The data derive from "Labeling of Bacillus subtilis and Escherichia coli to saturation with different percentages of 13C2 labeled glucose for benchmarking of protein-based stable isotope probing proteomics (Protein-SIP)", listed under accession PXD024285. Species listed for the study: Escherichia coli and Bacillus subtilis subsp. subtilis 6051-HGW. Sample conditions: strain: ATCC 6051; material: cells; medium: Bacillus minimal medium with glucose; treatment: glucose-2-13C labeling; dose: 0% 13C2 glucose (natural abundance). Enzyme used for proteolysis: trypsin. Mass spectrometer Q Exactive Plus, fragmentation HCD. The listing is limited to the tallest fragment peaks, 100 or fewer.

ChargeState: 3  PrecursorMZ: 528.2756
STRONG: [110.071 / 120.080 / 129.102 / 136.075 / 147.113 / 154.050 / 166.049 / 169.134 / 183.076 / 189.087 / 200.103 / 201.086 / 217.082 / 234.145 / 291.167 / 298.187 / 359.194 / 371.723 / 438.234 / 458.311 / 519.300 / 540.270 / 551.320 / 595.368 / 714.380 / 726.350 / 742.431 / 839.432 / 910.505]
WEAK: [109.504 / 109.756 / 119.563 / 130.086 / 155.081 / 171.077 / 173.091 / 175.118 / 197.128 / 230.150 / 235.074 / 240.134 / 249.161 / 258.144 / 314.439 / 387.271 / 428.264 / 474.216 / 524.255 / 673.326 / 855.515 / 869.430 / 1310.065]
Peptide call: AQDEKTPVYIFGSK - 0.99
Mass error: +0.7 ppm; Share of listed intensity explained: 48%; Protein: Uncharacterized protein YukJ (yukJ, C0SPB1); Neutral mass: 1581.805 Da
Identified fragments: 120.080 -> Imm-F | 129.102 -> y1-H2O | 130.086 -> y1-NH3 | 136.075 -> Imm-Y | 147.113 -> y1 | 183.076 -> b2-NH3 | 200.103 -> b2 | 234.145 -> y2 | 291.167 -> y3 | 359.194 -> int EKT | 438.234 -> y4 | 474.216 -> int DEKT | 551.320 -> y5 | 714.380 -> y6 | 869.430 -> b8 | 910.505 -> y8